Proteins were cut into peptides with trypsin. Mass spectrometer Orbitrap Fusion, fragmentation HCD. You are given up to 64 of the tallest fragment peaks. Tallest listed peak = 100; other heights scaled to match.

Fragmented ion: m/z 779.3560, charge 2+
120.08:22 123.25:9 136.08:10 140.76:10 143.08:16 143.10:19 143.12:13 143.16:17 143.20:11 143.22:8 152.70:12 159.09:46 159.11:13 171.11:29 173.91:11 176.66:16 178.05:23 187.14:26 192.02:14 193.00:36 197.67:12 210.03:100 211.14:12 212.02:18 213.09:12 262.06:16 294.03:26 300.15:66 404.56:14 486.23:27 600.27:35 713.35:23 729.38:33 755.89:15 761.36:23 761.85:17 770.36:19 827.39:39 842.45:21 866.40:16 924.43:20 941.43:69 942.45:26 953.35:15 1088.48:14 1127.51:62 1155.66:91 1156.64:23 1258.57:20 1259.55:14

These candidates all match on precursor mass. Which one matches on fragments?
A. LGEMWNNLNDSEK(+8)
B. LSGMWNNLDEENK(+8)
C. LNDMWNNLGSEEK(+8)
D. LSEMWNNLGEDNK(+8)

A, peptide LGEMWNNLNDSEK(+8). Matched b and y ions stand at 9 for A, 0 for B, 0 for C and 0 for D.

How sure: 0.99
What each peak is: a2 143.12, imm. W 159.09, b2 171.11, b3 300.15, y4 486.23, y5 600.27, y6 713.35, precursor-H2O^2 770.36, y7 827.39, y8 941.43, y9 1127.51, y10 1258.57